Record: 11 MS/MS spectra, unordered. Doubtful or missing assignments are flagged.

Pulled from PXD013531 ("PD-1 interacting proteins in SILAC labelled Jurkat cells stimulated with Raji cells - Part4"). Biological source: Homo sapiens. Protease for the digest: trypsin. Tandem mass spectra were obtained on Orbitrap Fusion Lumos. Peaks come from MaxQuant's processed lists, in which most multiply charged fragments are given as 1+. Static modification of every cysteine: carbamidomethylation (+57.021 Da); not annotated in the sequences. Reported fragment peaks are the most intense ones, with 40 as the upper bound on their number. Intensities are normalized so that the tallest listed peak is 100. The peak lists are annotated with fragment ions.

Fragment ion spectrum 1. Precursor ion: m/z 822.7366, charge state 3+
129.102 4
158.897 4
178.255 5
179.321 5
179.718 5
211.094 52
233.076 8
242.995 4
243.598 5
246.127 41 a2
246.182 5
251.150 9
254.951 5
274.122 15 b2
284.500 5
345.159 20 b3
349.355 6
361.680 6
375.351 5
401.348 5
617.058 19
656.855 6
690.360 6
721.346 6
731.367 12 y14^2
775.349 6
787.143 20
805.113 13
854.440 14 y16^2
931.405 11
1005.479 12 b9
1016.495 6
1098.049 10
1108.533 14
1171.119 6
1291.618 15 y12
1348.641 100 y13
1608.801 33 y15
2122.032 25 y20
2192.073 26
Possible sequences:
* CLAAEDVVFIGPDTHAIQAMGDK[Label:13C(6)15N(2)], 90%
Formula: C100[13C]6H168N26[15N]2O35S2
Intensity explained: 50%

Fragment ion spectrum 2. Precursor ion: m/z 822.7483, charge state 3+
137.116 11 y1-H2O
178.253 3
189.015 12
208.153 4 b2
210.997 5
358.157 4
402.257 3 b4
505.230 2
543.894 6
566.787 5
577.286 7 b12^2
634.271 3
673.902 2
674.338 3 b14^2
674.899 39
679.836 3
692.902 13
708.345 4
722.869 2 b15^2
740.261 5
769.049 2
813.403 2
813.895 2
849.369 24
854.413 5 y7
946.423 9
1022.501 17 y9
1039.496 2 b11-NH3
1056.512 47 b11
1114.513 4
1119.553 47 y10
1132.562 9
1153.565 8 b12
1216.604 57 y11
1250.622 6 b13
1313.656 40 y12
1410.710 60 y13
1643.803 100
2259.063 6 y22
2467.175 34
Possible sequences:
* AK[Label:13C(6)15N(2)]PPPGGGEQEPPPPPAPQDVEMK[Label:13C(6)15N(2)], 90%
Formula: C96[13C]12H168N24[15N]4O35S
Intensity explained: 53%

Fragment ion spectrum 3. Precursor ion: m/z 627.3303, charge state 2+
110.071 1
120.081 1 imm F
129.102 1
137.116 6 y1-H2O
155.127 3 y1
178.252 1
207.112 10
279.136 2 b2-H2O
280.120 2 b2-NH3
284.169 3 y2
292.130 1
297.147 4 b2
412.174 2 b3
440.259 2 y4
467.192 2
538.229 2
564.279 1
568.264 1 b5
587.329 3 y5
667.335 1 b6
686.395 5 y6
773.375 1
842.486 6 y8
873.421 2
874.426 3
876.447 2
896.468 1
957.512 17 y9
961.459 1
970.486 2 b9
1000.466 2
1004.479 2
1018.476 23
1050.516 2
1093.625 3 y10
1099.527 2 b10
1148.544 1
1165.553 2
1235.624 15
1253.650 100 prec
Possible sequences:
* CK[Label:13C(6)15N(2)]DGVVFGVEK[Label:13C(6)15N(2)], 99%
Formula: C42[13C]12H88N10[15N]4O17S
Intensity explained: 68%

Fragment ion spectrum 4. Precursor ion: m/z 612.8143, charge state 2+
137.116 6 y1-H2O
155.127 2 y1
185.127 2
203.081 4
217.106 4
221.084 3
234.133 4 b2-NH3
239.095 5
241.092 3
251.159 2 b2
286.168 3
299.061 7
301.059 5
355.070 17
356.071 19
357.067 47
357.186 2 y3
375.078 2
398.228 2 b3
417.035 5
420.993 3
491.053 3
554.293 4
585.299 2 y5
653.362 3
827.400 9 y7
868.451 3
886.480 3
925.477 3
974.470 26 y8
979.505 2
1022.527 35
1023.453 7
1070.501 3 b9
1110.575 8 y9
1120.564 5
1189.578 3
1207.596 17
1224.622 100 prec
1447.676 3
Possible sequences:
* NK[Label:13C(6)15N(2)]FNQVESDK[Label:13C(6)15N(2)], 99%
Formula: C39[13C]12H81N11[15N]4O19
Intensity explained: 43%

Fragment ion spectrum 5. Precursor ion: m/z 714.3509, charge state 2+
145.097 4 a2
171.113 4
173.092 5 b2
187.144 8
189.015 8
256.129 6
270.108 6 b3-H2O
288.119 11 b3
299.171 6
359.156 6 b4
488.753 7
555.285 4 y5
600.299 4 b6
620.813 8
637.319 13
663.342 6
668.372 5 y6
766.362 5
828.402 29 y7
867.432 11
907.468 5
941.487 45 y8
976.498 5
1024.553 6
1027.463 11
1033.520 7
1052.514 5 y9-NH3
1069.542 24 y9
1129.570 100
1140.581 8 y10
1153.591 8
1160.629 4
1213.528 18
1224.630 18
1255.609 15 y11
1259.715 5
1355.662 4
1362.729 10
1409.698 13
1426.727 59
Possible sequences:
* ATDAQLCLESSPK[Label:13C(6)15N(2)], 99%
Formula: C52[13C]6H98N14[15N]2O23S
Intensity explained: 33%

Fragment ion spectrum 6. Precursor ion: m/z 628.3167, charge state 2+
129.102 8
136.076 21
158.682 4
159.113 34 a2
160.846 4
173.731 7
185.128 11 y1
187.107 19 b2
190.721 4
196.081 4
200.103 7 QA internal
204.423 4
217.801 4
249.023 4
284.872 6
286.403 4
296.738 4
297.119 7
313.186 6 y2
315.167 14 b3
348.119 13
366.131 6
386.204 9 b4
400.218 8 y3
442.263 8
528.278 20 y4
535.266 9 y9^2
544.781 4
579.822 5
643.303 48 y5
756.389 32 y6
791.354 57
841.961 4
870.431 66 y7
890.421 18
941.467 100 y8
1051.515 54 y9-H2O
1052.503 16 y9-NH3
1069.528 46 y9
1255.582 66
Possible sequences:
* SVQANLDQSQR[Label:13C(6)15N(4)], 99%
Formula: C43[13C]6H84N14[15N]4O20
Intensity explained: 65%

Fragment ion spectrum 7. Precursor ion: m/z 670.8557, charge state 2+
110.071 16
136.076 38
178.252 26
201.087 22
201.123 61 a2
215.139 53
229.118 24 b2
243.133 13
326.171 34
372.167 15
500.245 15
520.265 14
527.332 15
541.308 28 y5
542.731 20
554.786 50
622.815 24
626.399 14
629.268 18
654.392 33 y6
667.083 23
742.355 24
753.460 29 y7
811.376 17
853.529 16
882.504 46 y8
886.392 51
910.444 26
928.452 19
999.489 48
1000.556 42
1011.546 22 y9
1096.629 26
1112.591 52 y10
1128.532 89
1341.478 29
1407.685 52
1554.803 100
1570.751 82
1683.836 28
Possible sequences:
* DLTEEVIGSELK[Label:13C(6)15N(2)], 99%
Formula: C51[13C]6H97N11[15N]2O23
Intensity explained: 22%

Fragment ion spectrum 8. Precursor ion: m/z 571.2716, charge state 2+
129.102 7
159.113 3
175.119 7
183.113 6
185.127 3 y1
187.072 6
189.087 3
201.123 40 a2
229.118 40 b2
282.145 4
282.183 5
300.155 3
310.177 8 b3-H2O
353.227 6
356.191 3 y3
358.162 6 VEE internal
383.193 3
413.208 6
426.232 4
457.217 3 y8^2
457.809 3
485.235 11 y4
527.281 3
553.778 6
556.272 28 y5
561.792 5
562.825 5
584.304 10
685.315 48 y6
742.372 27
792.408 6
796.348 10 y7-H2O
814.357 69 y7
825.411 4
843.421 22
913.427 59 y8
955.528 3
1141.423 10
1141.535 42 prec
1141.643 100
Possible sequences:
* EVVEEAENGR[Label:13C(6)15N(4)], 99%
Formula: C39[13C]6H74N10[15N]4O20
Intensity explained: 58%

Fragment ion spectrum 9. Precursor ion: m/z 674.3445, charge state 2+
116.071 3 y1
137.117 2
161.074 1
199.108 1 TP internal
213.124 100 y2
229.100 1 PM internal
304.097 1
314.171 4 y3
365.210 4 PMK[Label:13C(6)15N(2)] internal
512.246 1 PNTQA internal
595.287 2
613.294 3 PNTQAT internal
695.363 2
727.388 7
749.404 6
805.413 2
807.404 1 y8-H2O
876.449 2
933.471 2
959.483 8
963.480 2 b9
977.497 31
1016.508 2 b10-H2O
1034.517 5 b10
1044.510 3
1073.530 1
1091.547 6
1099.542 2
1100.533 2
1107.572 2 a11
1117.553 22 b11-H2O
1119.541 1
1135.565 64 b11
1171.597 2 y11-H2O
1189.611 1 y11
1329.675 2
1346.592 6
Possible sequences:
* GTPMK[Label:13C(6)15N(2)]PNTQATPP, 90%
Formula: C51[13C]6H94N14[15N]2O19S
Intensity explained: 71%

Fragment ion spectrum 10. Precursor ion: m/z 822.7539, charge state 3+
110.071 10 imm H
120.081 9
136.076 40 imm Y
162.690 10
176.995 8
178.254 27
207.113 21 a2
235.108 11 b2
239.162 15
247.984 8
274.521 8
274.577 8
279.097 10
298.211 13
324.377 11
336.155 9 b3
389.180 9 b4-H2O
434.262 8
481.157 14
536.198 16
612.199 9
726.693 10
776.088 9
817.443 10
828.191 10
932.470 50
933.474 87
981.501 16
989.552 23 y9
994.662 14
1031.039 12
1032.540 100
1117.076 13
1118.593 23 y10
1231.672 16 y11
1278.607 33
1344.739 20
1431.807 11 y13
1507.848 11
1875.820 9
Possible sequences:
* AYTAVEGDEVSLLEGEAVEVIHK[Label:13C(6)15N(2)], 90%
Formula: C102[13C]6H172N24[15N]2O39
Intensity explained: 23%

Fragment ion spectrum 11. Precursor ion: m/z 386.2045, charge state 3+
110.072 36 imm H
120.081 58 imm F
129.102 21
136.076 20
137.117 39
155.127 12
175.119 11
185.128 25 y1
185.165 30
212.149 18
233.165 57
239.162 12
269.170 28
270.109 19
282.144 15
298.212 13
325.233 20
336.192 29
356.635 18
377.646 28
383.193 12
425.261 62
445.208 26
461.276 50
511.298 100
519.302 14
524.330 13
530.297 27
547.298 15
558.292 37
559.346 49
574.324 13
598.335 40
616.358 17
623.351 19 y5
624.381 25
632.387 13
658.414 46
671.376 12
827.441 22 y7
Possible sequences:
* LSEGFSIHTR[Label:13C(6)15N(4)], 35%